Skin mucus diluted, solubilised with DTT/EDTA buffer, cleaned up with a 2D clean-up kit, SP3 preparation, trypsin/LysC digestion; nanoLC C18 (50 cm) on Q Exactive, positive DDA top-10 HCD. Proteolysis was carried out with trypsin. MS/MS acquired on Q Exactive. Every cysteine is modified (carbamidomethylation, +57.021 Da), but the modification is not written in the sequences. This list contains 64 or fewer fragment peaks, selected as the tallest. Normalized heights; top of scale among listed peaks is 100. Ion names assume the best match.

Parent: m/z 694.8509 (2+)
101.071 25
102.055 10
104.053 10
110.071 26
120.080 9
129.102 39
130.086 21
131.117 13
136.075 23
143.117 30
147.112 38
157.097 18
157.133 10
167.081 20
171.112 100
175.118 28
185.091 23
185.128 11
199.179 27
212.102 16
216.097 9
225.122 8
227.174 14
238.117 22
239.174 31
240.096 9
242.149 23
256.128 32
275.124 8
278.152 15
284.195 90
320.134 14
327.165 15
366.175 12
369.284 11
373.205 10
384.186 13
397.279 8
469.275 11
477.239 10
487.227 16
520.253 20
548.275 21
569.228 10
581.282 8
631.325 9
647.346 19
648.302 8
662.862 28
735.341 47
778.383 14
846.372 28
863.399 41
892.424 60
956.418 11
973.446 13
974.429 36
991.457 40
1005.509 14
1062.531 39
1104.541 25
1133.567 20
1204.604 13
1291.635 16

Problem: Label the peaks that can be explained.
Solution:
  175.118 y1
  477.239 y4
  548.275 y5
  647.346 y6
  778.383 y7
  892.424 y8
  1005.509 y9
  1062.531 y10
  1133.567 y11
  1204.604 y12
  1291.635 y13
  185.091 b2
  256.128 b3
  327.165 b4
  384.186 b5
  167.081 b2-H2O
  238.117 b3-H2O
  366.175 b5-H2O
  157.097 a2
  242.149 int AGI
  101.071 imm Q
  104.053 imm M

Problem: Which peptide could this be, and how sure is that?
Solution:
1. PSAAGINMVASSQR, high, 99%

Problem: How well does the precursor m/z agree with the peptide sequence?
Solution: A theoretical m/z of 694.8512 puts the error at -0.4 ppm.

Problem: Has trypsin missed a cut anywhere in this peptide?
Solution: It has none.

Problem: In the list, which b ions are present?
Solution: b2, b3, b4 and b5.